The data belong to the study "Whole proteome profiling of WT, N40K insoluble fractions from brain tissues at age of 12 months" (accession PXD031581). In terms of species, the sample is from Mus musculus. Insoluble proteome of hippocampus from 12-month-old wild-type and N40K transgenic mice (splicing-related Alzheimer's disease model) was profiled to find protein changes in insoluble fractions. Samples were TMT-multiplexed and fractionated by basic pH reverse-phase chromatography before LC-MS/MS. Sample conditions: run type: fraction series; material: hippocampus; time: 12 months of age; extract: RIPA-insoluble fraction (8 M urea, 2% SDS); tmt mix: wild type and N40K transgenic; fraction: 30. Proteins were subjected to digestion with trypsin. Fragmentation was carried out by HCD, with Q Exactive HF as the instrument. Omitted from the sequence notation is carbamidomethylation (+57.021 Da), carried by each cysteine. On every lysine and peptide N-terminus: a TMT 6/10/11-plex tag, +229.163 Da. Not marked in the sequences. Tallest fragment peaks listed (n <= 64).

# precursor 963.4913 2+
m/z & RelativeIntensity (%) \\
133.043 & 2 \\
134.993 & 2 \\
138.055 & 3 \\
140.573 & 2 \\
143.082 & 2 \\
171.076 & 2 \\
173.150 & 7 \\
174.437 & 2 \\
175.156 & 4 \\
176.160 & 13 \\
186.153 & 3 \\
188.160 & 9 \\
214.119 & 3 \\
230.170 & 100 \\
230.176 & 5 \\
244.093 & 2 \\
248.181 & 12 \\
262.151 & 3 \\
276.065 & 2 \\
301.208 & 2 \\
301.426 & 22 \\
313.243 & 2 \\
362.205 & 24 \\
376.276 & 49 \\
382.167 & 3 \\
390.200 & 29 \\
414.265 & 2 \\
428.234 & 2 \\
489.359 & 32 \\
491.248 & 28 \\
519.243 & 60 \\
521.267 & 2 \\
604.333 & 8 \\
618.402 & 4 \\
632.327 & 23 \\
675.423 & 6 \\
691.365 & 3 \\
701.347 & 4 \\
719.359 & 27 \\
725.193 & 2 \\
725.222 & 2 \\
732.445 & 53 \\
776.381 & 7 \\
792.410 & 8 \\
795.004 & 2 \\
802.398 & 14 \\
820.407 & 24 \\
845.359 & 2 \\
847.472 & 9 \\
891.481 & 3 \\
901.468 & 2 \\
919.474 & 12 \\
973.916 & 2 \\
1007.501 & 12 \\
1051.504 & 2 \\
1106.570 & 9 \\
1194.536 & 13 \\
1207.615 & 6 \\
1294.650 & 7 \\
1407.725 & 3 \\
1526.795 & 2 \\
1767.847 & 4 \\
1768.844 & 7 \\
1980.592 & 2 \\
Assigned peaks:
376.276: y1
489.359: y2
618.402: y3
675.423: y4
732.445: y5
847.472: y6
1007.501: y7
1106.570: y8
1207.615: y9
1294.650: y10
1407.725: y11
390.200: b1
519.243: b2
632.327: b3
719.359: b4
820.407: b5
919.474: b6
1194.536: b8
701.347: b4-H2O
802.398: b5-H2O
901.468: b6-H2O
362.205: a1
491.248: a2
604.333: a3
691.365: a4
792.410: a5
891.481: a6
244.093: int(GGE)
276.065: int(CD)
133.043: imm. C(cam)
230.170: whole tag
Peptide matches:
* CELSTVCDGGELK (prob. 99%)
Modifications: only the fixed ones | Elemental formula: C74[13C]8H138N18[15N]2O28S2 | Monoisotopic mass: 1924.9640 Da | Mass error: +2.1 ppm | Explained intensity: 81% | Cleavages seen: 12 of 12 | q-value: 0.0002 | Source protein: Diacylglycerol kinase gamma (Dgkg, Q91WG7) | Stretches of unproven order: none